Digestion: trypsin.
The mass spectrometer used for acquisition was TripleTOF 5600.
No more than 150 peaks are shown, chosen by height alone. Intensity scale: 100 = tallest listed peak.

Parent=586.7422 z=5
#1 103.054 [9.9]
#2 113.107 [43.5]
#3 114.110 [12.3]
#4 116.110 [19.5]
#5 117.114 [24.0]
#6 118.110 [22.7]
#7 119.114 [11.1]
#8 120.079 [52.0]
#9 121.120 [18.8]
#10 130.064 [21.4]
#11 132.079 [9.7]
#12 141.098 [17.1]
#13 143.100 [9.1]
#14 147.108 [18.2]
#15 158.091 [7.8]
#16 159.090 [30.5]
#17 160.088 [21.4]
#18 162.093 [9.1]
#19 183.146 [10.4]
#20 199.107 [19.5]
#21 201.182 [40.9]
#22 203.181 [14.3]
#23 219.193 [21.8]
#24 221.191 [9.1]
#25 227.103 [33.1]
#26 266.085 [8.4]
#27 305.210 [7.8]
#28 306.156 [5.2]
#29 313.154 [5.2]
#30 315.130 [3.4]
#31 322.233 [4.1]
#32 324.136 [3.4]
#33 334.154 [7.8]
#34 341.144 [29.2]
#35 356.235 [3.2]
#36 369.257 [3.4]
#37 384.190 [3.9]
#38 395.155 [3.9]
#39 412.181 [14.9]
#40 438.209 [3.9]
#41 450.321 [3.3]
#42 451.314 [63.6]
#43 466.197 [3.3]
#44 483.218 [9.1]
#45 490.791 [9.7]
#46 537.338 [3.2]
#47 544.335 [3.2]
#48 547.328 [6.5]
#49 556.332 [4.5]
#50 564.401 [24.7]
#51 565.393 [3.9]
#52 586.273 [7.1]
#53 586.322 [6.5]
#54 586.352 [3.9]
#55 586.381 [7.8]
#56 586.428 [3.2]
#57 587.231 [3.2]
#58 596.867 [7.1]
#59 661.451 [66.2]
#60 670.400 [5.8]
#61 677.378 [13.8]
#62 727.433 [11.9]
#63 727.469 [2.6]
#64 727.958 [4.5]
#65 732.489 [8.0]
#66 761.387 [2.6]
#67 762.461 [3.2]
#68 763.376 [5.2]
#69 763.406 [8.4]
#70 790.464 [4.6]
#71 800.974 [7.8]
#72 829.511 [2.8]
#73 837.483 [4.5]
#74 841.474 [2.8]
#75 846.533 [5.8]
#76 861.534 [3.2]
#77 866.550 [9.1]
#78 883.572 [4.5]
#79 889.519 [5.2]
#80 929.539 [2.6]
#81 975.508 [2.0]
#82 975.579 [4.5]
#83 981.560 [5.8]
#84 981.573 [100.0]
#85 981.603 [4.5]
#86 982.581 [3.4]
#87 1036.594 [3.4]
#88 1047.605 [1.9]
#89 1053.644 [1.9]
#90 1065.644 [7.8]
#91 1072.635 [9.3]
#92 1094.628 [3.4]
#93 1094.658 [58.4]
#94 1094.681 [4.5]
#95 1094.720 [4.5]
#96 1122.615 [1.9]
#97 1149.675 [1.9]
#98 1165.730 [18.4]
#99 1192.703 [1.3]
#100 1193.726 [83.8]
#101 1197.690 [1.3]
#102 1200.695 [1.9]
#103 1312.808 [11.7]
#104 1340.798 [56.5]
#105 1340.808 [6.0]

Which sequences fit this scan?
{"[iTRAQ8plex]-K[iTRAQ8plex]EDLVFIFWAPENAPLK[iTRAQ8plex]": "secure, 99%"}

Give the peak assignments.
981.573: b3, 1193.726: b5, 661.451: y3, 451.314: y1, 1094.658: b4, 113.107: reporter, 227.103: int(PE), 159.090: immonium W, 341.144: int(PEN), 564.401: y2, 117.114: reporter, 118.110: reporter, 116.110: reporter, 199.107: int(PE-CO), 121.120: reporter, 1165.730: a5, 412.181: int(APEN), 114.110: reporter, 727.433: b7++, 1312.808: a6, 119.114: reporter, 1072.635: y7, 866.550: b2, 732.489: y4, 305.210: tag ion, 334.154: int(FW), 800.974: b8++, 1340.808: b6, 846.533: y5, 306.156: int(FW-CO), 975.579: y6, 369.257: b1++, 982.581: b3 iso1, 315.130: int(ENA), 829.511: y5-NH3, 929.539: b10++

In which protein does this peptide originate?
Cofilin-1 (Cfl1, P18760), residues 96 to 112.